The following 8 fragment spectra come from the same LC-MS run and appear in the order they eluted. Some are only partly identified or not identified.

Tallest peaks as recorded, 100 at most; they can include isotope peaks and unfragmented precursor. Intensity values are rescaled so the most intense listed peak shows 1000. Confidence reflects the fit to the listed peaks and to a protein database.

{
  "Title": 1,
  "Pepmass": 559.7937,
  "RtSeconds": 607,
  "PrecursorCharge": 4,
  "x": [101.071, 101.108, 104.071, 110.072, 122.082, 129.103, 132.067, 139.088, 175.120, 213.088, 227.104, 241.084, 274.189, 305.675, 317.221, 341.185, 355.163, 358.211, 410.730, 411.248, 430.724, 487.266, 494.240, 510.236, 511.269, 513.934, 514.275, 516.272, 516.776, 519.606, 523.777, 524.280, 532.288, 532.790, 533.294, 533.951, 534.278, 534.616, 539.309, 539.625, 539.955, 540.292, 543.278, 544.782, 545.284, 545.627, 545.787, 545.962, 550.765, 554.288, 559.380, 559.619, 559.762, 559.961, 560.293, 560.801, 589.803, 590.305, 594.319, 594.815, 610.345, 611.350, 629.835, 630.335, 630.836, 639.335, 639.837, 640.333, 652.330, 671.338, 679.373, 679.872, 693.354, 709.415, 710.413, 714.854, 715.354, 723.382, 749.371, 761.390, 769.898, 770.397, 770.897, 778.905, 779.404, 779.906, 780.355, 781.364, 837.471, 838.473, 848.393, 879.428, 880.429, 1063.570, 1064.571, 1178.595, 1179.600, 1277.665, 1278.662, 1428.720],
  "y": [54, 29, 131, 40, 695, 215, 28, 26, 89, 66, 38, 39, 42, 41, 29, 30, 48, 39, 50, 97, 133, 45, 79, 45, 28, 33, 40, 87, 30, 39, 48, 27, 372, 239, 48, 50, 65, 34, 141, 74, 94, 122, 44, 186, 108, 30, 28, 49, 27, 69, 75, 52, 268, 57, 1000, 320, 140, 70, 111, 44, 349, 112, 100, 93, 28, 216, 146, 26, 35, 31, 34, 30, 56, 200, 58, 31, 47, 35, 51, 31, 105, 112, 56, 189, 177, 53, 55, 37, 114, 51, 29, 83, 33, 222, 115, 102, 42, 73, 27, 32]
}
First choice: [Glu->pyro-Glu]-EKPQEGEVVAVGPGKMEKGER, probability 30%
Precursor neutral mass: 2235.146 Da
Interpreted peaks:
Imm-Q 101.071
Imm-K 101.108
y1 175.120
y7-NH3++ 430.724
y9++ 516.272
y9++ 13C 516.776
b16+++ 540.292
y10++ 544.782
y10++ 13C 545.284
y10++ 13C2 545.787
y11++ 594.319
y11++ 13C 594.815
y12++ 629.835
y12++ 13C 630.335
y12++ 13C2 630.836
b14-H2O++ 671.338
y13++ 679.373
y13++ 13C 679.872
y6 749.371
b7 780.355
b7 13C 781.364
b8 879.428
b8 13C 880.429

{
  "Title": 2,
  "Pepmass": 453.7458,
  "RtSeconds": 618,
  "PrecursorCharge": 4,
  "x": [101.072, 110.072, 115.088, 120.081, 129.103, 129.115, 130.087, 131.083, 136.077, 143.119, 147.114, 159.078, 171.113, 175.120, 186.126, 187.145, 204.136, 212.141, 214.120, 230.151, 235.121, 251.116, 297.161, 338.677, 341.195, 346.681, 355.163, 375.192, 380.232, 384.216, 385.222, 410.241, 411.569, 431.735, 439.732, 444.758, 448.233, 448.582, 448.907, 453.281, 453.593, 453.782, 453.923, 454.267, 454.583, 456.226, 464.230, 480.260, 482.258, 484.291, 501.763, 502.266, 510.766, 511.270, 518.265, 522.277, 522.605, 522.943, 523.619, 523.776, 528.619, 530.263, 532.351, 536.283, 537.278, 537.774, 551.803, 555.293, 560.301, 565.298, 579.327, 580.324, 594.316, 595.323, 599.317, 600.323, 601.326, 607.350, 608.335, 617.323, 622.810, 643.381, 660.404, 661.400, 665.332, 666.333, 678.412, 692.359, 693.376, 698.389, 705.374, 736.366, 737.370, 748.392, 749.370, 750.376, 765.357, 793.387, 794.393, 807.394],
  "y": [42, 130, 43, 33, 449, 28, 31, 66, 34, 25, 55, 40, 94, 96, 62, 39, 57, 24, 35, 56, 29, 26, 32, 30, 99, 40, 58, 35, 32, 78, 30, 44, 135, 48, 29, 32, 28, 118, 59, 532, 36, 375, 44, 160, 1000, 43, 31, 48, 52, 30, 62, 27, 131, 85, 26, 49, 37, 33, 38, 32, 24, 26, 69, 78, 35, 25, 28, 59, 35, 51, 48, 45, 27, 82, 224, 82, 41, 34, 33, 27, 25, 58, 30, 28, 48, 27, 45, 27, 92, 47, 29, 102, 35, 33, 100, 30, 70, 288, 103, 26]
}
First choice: TKPH[Oxidation]VNVGTIGHVDHGK, probability 55%; or TKP[Oxidation]HVNVGTIGHVDHGK, probability 15%
The doubt is over which residue is modified.
Precursor neutral mass: 1810.954 Da
Interpreted peaks (top candidate):
Imm-H 110.072
y1-H2O 129.103
y1-NH3 130.087
y1 147.114
y2-H2O 186.126
y2 204.136
b2-H2O 212.141
b2 230.151
b6-NH3++ 338.677
y3 341.195
y6++ 346.681
y7++ 375.192
y8++ 431.735
y4 456.226
PH[Oxidation]VN internal 464.230
b4 480.260
y9++ 482.258
y10-H2O++ 501.763
y10-H2O++ 13C 502.266
y10++ 510.766
y10++ 13C 511.270
y5-H2O 537.278
b11-H2O++ 551.803
y5 555.293
y11++ 560.301
b5 579.327
y12++ 617.323
y6 692.359
b6 693.376
y7 749.370
y7 13C 750.376

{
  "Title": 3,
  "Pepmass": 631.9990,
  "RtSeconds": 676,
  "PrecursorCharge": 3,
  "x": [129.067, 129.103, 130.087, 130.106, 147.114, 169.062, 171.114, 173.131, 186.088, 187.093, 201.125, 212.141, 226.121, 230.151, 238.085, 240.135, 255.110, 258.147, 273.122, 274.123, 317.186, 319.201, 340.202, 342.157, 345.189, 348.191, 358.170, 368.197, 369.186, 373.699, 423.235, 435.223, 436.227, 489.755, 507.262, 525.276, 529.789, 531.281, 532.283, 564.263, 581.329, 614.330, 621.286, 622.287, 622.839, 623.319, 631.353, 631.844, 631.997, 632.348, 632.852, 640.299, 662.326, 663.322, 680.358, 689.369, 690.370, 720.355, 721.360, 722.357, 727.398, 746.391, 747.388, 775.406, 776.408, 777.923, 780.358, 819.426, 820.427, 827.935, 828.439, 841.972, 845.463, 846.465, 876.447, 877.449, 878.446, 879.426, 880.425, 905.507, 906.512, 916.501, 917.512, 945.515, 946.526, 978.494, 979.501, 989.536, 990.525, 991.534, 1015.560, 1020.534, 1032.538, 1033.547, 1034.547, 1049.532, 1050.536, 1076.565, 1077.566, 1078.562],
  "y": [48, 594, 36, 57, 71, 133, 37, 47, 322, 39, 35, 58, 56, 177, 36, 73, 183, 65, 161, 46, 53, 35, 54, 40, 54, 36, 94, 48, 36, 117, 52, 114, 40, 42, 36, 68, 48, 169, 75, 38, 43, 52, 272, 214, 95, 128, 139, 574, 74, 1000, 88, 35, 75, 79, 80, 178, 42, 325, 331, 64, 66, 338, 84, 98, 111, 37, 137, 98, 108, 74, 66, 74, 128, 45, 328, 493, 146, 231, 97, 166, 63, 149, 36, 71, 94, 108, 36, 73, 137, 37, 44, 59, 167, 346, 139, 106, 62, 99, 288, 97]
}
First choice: [Glu->pyro-Glu]-EKPQEGEVVAVGPGKMEK, probability 65%
Precursor neutral mass: 1892.975 Da
Interpreted peaks:
y1-H2O 129.103
y1-NH3 130.087
y1-H2O 13C 130.106
y1 147.114
a2 212.141
b2 240.135
y2-H2O 258.147
GPGK internal 340.202
y6++ 345.189
y7++ 373.699
y8++ 423.235
b9++ 489.755
b10++ 525.276
parent+++ 631.997
PQEGEV internal 640.299
b14++ 680.358
y6 689.369
y6 13C 690.370
y7 746.391
y7 13C 747.388
b7 780.358
y16-NH3++ 819.426
y16++ 827.935
y16++ 13C 828.439
y8 845.463
y8 13C 846.465
b8 879.426
b8 13C 880.425
y9 916.501
y9 13C 917.512
b9 978.494
b9 13C 979.501
y10 1015.560
b10 1049.532
b10 13C 1050.536

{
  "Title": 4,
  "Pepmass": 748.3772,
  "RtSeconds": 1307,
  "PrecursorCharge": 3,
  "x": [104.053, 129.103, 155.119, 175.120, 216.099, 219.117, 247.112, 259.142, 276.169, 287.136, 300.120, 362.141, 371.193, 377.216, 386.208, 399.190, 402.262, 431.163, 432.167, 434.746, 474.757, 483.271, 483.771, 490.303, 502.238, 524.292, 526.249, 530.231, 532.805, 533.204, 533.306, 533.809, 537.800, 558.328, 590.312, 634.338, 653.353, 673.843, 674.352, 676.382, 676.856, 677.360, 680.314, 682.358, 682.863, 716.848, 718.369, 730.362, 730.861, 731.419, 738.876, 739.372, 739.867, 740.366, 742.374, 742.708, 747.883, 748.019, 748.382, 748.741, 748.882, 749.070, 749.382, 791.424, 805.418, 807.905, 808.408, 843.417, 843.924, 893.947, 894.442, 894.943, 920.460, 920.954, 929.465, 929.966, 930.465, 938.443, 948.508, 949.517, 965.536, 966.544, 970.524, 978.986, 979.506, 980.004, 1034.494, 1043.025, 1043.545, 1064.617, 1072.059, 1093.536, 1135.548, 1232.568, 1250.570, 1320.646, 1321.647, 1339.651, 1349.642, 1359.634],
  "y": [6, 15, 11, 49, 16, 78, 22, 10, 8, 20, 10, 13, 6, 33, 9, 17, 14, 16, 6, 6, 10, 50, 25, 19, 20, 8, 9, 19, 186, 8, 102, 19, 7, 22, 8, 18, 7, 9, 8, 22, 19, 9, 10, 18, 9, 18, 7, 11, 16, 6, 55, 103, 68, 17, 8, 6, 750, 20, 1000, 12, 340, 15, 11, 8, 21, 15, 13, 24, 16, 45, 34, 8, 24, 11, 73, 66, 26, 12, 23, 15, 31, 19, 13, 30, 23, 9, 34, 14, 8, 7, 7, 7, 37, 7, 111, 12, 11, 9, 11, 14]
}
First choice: TGGAVATAFDQIDKAPE[Dehydrated]ERER, probability 30%; or TGGAVATAFDQIDKAPEE[Dehydrated]RER, probability 30%; or TGGAVATAFDQID[Dehydrated]KAPEERER, probability 10%; or TGGAVATAFDQIDKAPEERE[Dehydrated]R, probability 10%
The doubt is over which residue is modified.
Precursor neutral mass: 2242.110 Da
Interpreted peaks (top candidate):
y1 175.120
b3 216.099
a4 259.142
b4 287.136
b5 386.208
y11++ 676.856
y11++ 13C 677.360
parent-H2O+++ 742.374
parent-H2O+++ 13C 742.708
parent+++ 748.382
y13++ 807.905
y13++ 13C 808.408
y14++ 843.417
y14++ 13C 843.924
y15++ 893.947
y15++ 13C 894.442
y15++ 13C2 894.943
y16-H2O++ 920.460
y16++ 929.465
y16++ 13C 929.966
y16++ 13C2 930.465
y17++ 978.986
y8-NH3 979.506
y19++ 1043.025
y9-H2O 1093.536

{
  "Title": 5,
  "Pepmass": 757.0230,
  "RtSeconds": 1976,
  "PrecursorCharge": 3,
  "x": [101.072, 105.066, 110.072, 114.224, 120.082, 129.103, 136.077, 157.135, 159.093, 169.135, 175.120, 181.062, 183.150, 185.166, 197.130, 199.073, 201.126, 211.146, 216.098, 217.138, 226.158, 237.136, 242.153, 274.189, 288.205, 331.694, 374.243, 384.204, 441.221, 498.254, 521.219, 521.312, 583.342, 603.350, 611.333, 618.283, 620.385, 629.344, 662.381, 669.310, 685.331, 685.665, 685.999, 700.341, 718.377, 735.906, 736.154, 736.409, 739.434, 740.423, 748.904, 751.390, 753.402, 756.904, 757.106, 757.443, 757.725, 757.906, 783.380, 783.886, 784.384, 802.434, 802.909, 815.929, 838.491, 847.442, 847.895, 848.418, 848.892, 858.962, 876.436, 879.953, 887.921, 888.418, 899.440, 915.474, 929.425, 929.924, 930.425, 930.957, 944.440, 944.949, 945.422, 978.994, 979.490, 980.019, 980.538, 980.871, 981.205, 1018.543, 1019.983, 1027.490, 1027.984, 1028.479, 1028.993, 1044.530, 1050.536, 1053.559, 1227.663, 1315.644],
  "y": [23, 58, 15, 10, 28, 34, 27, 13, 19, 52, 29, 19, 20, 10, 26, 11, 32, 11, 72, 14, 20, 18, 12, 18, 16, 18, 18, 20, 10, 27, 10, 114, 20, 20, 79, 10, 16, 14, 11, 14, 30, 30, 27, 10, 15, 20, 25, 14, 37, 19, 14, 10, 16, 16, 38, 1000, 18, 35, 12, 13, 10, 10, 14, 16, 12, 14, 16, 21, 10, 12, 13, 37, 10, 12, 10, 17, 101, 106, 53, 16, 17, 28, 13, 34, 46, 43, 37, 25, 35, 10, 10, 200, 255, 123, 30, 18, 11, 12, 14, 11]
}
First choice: SQPVYEEVPGWQEDLSEVR, carrying a sodium ion in place of a proton (+21.982 Da) at an undetermined site, probability 90%
Precursor neutral mass: 2268.047 Da
Interpreted peaks:
Imm-Q 101.072
Imm-Y 136.077
Imm-W 159.093
y1 175.120
b2-NH3 199.073
b2 216.098
y2 274.189
y5 603.350
PVYEE internal 618.283
y11++ 669.310
y6 718.377
y13++ 783.380
y13++ 13C 783.886
y13++ 13C2 784.384
y14++ 847.895
y15++ 929.425
y15++ 13C 929.924
y15++ 13C2 930.425
y17++ 1027.490
y17++ 13C 1027.984
y17++ 13C2 1028.479

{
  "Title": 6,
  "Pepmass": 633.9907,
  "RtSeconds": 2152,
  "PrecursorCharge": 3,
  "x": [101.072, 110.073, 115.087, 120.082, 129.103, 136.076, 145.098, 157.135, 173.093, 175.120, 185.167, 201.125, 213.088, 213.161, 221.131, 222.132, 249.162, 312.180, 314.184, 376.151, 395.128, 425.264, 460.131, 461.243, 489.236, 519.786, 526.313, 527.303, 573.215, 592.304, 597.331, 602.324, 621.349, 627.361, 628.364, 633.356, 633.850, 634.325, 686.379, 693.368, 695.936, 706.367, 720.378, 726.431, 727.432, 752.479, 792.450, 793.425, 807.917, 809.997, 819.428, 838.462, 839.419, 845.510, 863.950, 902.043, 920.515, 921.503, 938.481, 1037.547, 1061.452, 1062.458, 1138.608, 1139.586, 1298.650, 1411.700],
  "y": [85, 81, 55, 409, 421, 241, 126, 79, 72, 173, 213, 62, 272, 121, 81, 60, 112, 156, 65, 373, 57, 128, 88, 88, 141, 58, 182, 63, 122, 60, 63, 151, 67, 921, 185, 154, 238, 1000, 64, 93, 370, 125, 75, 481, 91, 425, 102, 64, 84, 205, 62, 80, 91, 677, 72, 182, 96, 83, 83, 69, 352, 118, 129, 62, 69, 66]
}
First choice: PDYIIDDGGDLVTTIHR, probability 99%
PTMs: none; Elemental formula: C83H130N22O29; Precursor neutral mass: 1898.950 Da; Residues the ladder does not order: P1-D2, D7-D10
Interpreted peaks:
Imm-H 110.073
Imm-Y 136.076
y1 175.120
LV-CO internal 185.167
VT internal 201.125
b2 213.088
LV internal 213.161
y2 312.180
y5++ 314.184
b3 376.151
y3 425.264
a4 461.243
b4 489.236
y4 526.313
y11++ 592.304
b5 602.324
y5 627.361
y5 13C 628.364
y13++ 706.367
y6 726.431
y6 13C 727.432
b10 1061.452
b10 13C 1062.458
y12 1298.650

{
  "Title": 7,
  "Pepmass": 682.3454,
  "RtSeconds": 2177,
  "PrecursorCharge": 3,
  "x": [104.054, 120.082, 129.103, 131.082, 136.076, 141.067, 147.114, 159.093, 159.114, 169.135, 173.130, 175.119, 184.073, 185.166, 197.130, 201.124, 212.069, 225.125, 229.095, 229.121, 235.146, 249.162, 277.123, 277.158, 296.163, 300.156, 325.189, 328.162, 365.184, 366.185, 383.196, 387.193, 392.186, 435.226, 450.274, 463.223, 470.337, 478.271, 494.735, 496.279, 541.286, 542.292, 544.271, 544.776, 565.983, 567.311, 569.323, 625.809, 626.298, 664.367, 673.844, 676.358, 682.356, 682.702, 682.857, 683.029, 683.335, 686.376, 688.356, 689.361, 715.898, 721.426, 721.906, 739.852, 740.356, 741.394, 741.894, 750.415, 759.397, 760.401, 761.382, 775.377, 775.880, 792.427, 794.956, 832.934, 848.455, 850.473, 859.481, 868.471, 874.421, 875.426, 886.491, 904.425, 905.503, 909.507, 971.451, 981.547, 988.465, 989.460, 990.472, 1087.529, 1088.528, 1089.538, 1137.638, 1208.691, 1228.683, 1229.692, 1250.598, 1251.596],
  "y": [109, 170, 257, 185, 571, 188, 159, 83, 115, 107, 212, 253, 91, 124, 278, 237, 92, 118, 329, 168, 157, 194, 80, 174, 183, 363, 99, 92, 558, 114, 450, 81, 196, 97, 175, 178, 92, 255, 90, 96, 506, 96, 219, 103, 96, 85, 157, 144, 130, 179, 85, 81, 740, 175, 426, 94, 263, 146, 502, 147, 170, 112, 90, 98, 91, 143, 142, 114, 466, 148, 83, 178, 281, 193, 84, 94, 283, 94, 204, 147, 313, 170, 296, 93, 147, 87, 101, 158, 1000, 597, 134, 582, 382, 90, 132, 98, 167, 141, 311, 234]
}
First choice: [Glu->pyro-Glu]-ELASLADLYVNDAFGTAHR, probability 75%
Precursor neutral mass: 2044.014 Da
Interpreted peaks:
Imm-F 120.082
Imm-Y 136.076
SL-CO internal 173.130
y1 175.119
a2 197.130
SL internal 201.124
b2 225.125
DL internal 229.121
LY-CO internal 249.162
LY internal 277.158
b3 296.163
LAD internal 300.156
b4-H2O 365.184
b4-H2O 13C 366.185
b4 383.196
DLY internal 392.186
ADLY internal 463.223
b5-H2O 478.271
y9++ 494.735
b5 496.279
y5 541.286
y5 13C 542.292
y10++ 544.271
y10++ 13C 544.776
b6 567.311
y11++ 625.809
y6 688.356
y6 13C 689.361
y13++ 739.852
y13++ 13C 740.356
y7-H2O 741.394
y7 759.397
y7 13C 760.401
y14++ 775.377
y14++ 13C 775.880
y8 874.421
y8 13C 875.426
y9-NH3 971.451
y9 988.465
y9 13C 989.460
y9 13C2 990.472
y10 1087.529
y10 13C 1088.528
y10 13C2 1089.538
y11 1250.598
y11 13C 1251.596

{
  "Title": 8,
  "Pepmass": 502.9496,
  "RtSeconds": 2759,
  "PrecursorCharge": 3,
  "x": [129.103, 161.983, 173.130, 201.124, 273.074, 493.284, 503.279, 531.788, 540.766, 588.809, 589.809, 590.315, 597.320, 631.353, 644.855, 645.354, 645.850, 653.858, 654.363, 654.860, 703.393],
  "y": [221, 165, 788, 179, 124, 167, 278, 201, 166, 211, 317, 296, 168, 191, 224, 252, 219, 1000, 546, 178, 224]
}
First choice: TVLIQELINNIAK with a calcium ion in place of two protons (+37.947 Da); the site is not settled, probability 40%
Precursor neutral mass: 1505.827 Da
Interpreted peaks:
y1-H2O 129.103
a2 173.130
b2 201.124
y10-NH3++ 588.809
y10++ 597.320
y11-H2O++ 644.855
y11-H2O++ 13C 645.354
y11-H2O++ 13C2 645.850
y11++ 653.858
y11++ 13C 654.363
y11++ 13C2 654.860
y12++ 703.393

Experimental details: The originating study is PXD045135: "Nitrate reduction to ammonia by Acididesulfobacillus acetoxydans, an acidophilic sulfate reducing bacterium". Species: Acididesulfobacillus acetoxydans. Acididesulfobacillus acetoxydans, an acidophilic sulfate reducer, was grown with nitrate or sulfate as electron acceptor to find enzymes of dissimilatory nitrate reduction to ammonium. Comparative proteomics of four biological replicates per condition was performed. Sample details: strain: DSM 29876; material: cells; medium: anoxic basal medium with glycerol and yeast extract; time: mid-exponential phase; treatment: nitrate as electron acceptor (20 mM nitrate). Protease used: trypsin. MS2 spectra: HCD, acquired on Orbitrap Exploris 480.